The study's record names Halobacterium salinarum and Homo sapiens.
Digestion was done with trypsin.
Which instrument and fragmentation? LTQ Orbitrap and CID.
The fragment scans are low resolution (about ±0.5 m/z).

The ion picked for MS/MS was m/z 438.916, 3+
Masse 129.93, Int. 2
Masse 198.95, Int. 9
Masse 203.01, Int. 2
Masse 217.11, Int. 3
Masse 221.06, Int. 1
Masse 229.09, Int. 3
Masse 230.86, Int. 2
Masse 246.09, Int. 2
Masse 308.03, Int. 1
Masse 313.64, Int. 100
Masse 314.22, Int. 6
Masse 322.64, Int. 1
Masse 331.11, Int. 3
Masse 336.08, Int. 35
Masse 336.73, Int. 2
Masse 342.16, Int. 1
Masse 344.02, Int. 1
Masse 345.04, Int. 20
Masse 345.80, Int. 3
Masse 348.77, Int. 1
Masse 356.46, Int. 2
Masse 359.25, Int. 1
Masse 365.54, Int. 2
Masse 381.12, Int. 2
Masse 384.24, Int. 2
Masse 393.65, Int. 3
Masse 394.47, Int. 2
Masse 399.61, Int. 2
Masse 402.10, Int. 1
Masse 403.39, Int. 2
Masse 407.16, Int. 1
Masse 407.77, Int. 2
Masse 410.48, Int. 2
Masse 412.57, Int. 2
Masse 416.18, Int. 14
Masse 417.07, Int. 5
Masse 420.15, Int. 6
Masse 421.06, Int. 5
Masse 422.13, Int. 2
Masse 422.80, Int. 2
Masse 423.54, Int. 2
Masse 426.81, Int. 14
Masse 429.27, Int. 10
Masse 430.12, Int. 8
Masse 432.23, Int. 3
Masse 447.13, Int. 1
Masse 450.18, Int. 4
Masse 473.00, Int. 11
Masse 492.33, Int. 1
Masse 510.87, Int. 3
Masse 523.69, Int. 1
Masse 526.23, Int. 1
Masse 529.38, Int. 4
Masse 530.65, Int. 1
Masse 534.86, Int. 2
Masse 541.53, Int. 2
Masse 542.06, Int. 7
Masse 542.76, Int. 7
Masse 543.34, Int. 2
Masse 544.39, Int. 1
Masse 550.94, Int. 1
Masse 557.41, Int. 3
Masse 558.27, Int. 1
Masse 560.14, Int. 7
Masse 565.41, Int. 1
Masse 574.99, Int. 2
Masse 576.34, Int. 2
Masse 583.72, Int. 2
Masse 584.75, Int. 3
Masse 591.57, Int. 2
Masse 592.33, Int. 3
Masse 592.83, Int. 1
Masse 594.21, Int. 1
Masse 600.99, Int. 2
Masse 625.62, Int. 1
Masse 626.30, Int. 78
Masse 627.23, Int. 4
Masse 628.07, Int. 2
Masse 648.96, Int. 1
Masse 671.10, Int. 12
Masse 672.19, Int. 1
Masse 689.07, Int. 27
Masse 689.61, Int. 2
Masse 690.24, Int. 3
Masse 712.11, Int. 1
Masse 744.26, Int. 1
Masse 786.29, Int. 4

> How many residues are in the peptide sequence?
Residues: 12.

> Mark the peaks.
y2-NH3 at 229.09, y6^2 at 313.64, b6-H2O^2 at 336.08, b6^2 at 345.04, b7^2 at 393.65, y4 at 416.18, y4 isotope at 417.07, b8^2 at 450.18, b4 at 473.00, y5 at 529.38, y10^2 at 542.76, b5 at 560.14, b11^2 at 584.75, y11^2 at 592.33, y6 at 626.30, y6 isotope at 627.23, b6 at 689.07, b7 at 786.29

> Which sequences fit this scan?
MVIESEPIGIVK (confidence 99%)

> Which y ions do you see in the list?
y4, y5, y6, y10 and y11.

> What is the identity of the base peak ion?
The peak at m/z 313.64 belongs to y6^2, i.e. the last 6 residues (PIGIVK), charge 2+.

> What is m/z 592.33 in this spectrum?
The peak at m/z 592.33 is y11^2: the last 11 residues (VIESEPIGIVK), charge 2+.